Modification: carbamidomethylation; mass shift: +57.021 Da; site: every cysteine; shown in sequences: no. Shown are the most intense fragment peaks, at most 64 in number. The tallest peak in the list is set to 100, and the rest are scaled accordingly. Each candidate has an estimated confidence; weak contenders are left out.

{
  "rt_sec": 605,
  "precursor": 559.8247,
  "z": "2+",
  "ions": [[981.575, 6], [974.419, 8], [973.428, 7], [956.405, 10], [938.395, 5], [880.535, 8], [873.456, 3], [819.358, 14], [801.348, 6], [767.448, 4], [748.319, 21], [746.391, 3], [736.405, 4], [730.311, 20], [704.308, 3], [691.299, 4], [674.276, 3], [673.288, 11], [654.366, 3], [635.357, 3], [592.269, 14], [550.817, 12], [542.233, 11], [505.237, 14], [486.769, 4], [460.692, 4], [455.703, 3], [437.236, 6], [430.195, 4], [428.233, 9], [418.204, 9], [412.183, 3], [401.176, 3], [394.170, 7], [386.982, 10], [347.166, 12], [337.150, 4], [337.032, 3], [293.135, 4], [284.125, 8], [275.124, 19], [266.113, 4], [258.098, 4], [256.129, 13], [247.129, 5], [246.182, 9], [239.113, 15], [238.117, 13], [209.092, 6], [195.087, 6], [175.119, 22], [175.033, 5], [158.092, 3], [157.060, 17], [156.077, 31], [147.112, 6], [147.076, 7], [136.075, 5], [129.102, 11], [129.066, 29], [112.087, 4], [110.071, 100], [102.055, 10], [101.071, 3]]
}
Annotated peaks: 147.112 -> y1 +K | 246.182 -> y2 +V | 654.366 -> y5 +HRD | 767.448 -> y6 +I | 880.535 -> y7 +I | 981.575 -> y8 +T | 239.113 -> b2 +HT | 873.456 -> b7 | 437.236 -> b7^2 | 486.769 -> b8^2 +V | 129.102 -> y1-H2O | 428.233 -> b7-H2O^2 | 550.817 -> precursor-H2O^2 | 110.071 -> imm. H | 112.087 -> imm. R-NH3
Top candidate: HTIIHRDVK (confidence 0.99)
PTMs: none
Precursor mass error: -0.7 ppm
Share of listed intensity explained: 31%
Bond coverage: 6 of 8
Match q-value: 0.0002
Neutral mass: 1117.635 Da
Order not fixed by the main ion series: H5-D7

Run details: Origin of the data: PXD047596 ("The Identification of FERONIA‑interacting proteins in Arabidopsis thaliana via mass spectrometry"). Taxon: Arabidopsis thaliana. The protein sample was treated with trypsin for digestion. Mass spectrometer Q Exactive HF-X, fragmentation HCD.